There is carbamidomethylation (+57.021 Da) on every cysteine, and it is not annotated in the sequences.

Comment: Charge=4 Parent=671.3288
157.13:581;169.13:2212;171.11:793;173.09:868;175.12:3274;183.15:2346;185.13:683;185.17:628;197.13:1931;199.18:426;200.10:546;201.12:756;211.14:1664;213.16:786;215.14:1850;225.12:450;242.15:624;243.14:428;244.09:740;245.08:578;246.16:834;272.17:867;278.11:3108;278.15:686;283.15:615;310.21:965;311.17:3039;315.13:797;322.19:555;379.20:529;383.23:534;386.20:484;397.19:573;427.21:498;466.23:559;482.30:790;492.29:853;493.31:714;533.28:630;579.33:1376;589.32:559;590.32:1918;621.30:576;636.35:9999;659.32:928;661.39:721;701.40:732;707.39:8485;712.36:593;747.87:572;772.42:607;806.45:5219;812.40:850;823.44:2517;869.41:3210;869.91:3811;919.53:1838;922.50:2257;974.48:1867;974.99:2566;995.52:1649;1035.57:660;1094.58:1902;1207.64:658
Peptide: GGYFPVNPIDEAQDLRAEMLSTMK (90%)
Mods: none
Calculated mass: 2681.2829 Da
Explained intensity: 17%
Backbone bonds with an ion: 8 of 23
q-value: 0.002
Protein's organism: Ruegeria pomeroyi
Order taken from the database: G1-Y3, F4-V6, P8-I9, D10-D14, L15-L20, M23-K24
Peak identities:
278.11: b(3)
278.15: y(2)
379.20: y(3)
466.23: y(4)
590.32: y(10) 2+
621.30: b(6)
869.41: y(15) 2+
869.91: y(15) 2+ iso1
974.48: y(17) 2+
Probable second peptide in the scan: TAPLVAQAGADVLVAGSAVFR/3 at m/z 671.71, with b(2) 173.09, y(1) 175.12, y(2) 322.19, b(4) 383.23, b(5) 482.30, y(4) 492.29, y(5) 579.33, y(6) 636.35, y(7) 707.39, y(8) 806.45, b(11) 995.52, b(12) 1094.58

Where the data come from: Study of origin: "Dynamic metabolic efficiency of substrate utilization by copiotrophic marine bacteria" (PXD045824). The study covers Alteromonas macleodii and Ruegeria pomeroyi DSS-3. Conditions of this sample: strain: DSS-3; material: cells; medium: acetate. The proteins were cleaved with trypsin. The instrument was Orbitrap Fusion.